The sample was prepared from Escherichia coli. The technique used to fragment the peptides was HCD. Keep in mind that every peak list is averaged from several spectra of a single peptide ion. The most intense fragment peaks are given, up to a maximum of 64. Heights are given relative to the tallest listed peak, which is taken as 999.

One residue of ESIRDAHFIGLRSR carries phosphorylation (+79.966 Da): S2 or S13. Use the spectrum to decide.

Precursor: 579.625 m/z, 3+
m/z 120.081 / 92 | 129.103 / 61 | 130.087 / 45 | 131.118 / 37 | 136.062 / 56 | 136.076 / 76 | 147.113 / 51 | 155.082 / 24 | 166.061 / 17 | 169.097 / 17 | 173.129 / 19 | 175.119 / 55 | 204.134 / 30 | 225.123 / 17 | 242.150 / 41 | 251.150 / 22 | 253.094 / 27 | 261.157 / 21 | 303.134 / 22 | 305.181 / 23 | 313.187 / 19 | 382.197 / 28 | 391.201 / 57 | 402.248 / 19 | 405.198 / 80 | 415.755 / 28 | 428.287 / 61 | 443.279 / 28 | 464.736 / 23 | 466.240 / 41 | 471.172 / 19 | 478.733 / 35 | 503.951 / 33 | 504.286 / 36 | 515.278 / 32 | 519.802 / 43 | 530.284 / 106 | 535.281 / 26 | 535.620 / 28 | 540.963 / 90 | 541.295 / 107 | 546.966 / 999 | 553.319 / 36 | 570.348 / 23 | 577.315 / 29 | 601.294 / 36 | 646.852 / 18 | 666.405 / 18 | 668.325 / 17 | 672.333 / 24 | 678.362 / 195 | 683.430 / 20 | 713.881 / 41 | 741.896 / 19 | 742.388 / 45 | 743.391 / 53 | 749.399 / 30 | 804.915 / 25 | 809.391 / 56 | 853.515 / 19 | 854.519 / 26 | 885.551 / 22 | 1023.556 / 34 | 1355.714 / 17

b7 2+ at 405.198, b5 at 601.294 and b7 at 809.391 will fit S13 but will not fit S2. Assigned site S13: ESIRDAHFIGLRS(+79.97)R.

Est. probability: 0.99
What each peak is: immonium F at 120.08, y1 at 175.12, int(FI) at 261.16, b7 2+ at 405.20, y7-H3PO4 2+ at 415.76, b8 2+ at 478.73, y9-H3PO4 2+ at 519.80, b9 2+ at 535.28, prec-H3PO4 3+ at 546.97, y5-H3PO4 at 570.35, y10-H3PO4 2+ at 577.32, b5 at 601.29, y5 at 668.33, b6 at 672.33, y6-H3PO4 at 683.43, b7 at 809.39